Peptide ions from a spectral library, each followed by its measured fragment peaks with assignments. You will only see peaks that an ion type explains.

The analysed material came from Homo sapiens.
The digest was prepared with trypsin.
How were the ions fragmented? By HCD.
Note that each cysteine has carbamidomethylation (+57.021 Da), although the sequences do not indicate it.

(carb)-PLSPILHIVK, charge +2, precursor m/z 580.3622
129.102 34 y1-H2O
130.086 16 y1-NH3
141.065 100 b1
147.112 25 y1
226.154 40 a2
254.149 89 b2
298.176 18 int LSP
341.180 19 b3
364.235 9 int ILH
410.272 18 y7^2
461.286 29 int PILH
496.323 22 y4
609.404 15 y5
673.434 17 int PILHIV
819.541 99 y7
906.571 55 y8
P(correct): 99%

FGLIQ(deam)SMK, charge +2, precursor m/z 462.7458
120.081 100 immonium F
129.102 18 y1-H2O
130.086 11 y1-NH3
147.112 20 y1
177.102 16 a2
205.097 13 b2
243.132 2 int IQ(deam)
278.152 9 y2
318.182 6 b3
330.165 4 int IQ(deam)S
365.185 16 y3
476.217 4 y4-H2O
494.225 16 y4
607.310 18 y5
720.395 12 y6
759.412 4 y7-H2O
777.415 35 y7
P(correct): 99%

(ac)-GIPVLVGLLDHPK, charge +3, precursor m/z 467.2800
129.102 29 y1-H2O
130.086 12 y1-NH3
147.112 23 y1
244.165 32 y2
366.176 16 int LDH
381.221 23 y3
423.295 7 int IPVL
496.250 26 y4
522.337 100 b5
609.332 47 y5
621.403 4 b6
678.430 41 b7
722.412 16 y6
779.438 68 y7
791.508 6 b8
878.501 9 y8
P(correct): 99%